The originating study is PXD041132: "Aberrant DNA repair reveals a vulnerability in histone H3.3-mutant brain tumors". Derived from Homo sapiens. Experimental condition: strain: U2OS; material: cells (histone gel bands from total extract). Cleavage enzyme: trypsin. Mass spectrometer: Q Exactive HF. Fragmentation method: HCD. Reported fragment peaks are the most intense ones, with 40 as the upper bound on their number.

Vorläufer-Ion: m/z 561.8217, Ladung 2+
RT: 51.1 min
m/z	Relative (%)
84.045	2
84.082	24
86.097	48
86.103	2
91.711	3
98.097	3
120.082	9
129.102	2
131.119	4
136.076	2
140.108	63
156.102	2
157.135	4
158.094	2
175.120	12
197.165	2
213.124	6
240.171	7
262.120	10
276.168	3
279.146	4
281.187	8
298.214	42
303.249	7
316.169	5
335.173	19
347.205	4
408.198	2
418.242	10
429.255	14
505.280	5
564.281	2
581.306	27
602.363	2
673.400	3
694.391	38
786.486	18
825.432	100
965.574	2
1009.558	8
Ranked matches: {"LK[Propionyl]MLYAATR": 0.90}
Modified residues: propionylation on K2
Formula: C51H87N13O13S
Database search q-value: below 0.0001
From protein: Twinfilin-2 (TWF2, Q6IBS0)
Residues: 97-105
Organism: Homo sapiens
Stretches of unproven order: none
Fragment annotation:
| m/z | ion |
|---|---|
| 86.097 | imm(L/I) |
| 136.076 | imm(Y) |
| 158.094 | y1-NH3 |
| 175.120 | y1 |
| 276.168 | y2 |
| 281.187 | b2-NH3 |
| 298.214 | b2 |
| 316.169 | internal K[Propionyl]M |
| 347.205 | y3 |
| 408.198 | internal MLY |
| 418.242 | y4 |
| 429.255 | b3 |
| 505.280 | y8++ |
| 564.281 | y5-NH3 |
| 581.306 | y5 |
| 694.391 | y6 |
| 825.432 | y7 |
| 1009.558 | y8 |